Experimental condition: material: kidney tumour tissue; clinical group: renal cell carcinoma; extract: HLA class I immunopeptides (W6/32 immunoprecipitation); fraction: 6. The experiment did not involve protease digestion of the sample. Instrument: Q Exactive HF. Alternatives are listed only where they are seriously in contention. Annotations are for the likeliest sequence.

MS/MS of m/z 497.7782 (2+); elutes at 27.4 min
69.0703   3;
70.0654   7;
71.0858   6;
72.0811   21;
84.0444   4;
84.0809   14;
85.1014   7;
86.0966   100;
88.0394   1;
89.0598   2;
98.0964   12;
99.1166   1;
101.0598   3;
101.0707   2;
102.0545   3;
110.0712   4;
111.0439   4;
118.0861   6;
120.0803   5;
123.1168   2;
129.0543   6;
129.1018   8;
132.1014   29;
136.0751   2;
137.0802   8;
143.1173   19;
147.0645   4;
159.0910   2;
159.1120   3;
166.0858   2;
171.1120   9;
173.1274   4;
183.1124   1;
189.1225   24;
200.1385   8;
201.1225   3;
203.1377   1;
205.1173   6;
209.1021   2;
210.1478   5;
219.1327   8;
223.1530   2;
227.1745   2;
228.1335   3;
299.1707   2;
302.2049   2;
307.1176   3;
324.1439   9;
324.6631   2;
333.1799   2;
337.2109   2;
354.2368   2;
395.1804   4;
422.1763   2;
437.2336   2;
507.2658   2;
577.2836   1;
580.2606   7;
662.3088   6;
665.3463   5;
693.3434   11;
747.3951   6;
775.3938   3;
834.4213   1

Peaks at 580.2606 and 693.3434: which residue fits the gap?
The two peaks differ by 113.0828; this matches leucine or isoleucine (L/I), residue mass 113.0841.

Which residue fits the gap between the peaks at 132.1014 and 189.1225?
It works out to 57.0211, which fits glycine (G) (residue mass 57.0215).

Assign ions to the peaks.
y1 +L (132.1014); y2 +G (189.1225); y3 +I (302.2049); b2 +WH (324.1439); b3 +A (395.1804); b5 +QG (580.2606); b6 +I (693.3434); y2-H2O (171.1120); a6 (665.3463); int. HA (209.1021); int. II (227.1745); int. QGI (299.1707); imm Q-NH3 (84.0444); imm L/I (86.0966); imm Q (101.0707); imm H (110.0712); imm W (159.0910)

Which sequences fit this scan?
{"WHAQGIIGL": 0.99}

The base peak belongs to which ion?
The peak at m/z 86.0966 comes from imm L/I, that is, the immonium ion of leucine or isoleucine.

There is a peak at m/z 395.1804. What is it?
What appears at m/z 395.1804 is b3, namely the first 3 residues (WHA), charge 1+.